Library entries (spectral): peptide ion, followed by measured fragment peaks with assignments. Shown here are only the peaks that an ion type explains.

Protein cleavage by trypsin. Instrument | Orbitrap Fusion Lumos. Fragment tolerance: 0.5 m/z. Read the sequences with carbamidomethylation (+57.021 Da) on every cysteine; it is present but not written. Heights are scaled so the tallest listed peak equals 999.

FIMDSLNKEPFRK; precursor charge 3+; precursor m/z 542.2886
<peaks>
104.05: 36 = imm. M
120.13: 875 = imm. F
129.13: 71 = y1-H2O
147.13: 37 = y1
233.16: 819 = a2
243.15: 59 = b2-H2O
261.15: 120 = b2
303.20: 34 = y2
459.98: 84 = y7²⁺
516.38: 43 = y8²⁺
530.25: 59 = y4-NH3
547.33: 361 = y4
560.12: 275 = y9²⁺
617.65: 198 = y10²⁺
676.27: 172 = y5
683.29: 999 = y11²⁺
739.79: 148 = b12²⁺ or y12²⁺
804.45: 109 = y6
918.49: 71 = y7
</peaks>
ID confidence: almost certain

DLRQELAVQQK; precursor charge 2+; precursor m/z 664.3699
<peaks>
129.19: 439 = y1-H2O or y2-H2O²⁺
147.06: 230 = y1
201.10: 92 = a2
211.06: 53 = b2-H2O
257.12: 318 = y2-H2O
258.11: 456 = y2-NH3
275.22: 185 = y2
357.30: 44 = a3
368.19: 183 = b3-NH3
385.24: 323 = b3
403.28: 148 = y3
413.78: 196 = b7²⁺
502.27: 83 = y4
513.19: 33 = b4
573.33: 55 = y5
606.85: 387 = y10²⁺
614.36: 65 = a5
625.36: 67 = b5-NH3
642.32: 267 = b5
655.83: 312 = p-H2O²⁺
686.34: 42 = y6
727.36: 44 = a6
755.37: 245 = b6
798.39: 139 = y7-NH3 or a7
809.31: 43 = b7-NH3
826.39: 999 = b7
827.34: 41 = b7 iso1
908.45: 29 = b8-NH3
925.41: 601 = b8
1053.53: 38 = b9
</peaks>
ID confidence: almost certain